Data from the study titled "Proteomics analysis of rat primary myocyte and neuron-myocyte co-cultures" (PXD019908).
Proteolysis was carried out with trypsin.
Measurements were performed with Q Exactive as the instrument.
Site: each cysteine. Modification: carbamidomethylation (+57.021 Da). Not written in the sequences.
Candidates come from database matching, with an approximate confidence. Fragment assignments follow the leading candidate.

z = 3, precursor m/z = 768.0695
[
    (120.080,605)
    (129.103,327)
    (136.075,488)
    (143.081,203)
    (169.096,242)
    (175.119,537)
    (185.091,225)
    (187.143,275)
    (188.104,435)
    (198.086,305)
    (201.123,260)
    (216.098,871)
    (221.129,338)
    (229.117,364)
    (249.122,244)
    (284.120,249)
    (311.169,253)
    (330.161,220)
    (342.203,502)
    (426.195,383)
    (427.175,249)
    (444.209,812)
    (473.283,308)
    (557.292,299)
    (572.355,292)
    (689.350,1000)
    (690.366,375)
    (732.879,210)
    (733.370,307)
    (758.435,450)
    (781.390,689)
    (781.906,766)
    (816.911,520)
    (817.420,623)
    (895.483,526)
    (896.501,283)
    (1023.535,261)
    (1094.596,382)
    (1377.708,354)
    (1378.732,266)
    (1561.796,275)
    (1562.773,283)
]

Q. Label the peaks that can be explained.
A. y1 +R 175.119; y4 +QGL 473.283; y5 +V 572.355; y6 +W 758.435; y7 +H 895.483; y8 +Q 1023.535; y9 +A 1094.596; y12 +PAD 1377.708; y12^2+ 689.350; y13^2+ +S 732.879; y14 +P 1561.796; y14^2+ 781.390; y15^2+ +A 816.911; b2 +NT 216.098; b4 +LD 444.209; b5 +L 557.292; b2-H2O 198.086; b3-H2O 311.169; b4-H2O 426.195; b4-NH3 427.175; a2 188.104; internal AP 169.096; internal PS 185.091; internal LD-CO 201.123; internal LD 229.117; internal LDL 342.203

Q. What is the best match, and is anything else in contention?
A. NTLDLIAPSPADAQHWVQGLR - 99%

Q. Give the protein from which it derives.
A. 1-phosphatidylinositol 4,5-bisphosphate phosphodiesterase delta-1 (Plcd1, P10688), residues 106 to 126.

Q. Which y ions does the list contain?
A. y1, y4, y5, y6, y7, y8, y9, y12, y13, y14 and y15.

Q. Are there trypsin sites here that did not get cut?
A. The peptide contains none.

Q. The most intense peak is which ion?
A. The peak at m/z 689.350 belongs to y12^2+, i.e. the last 12 residues (PADAQHWVQGLR), charge 2+.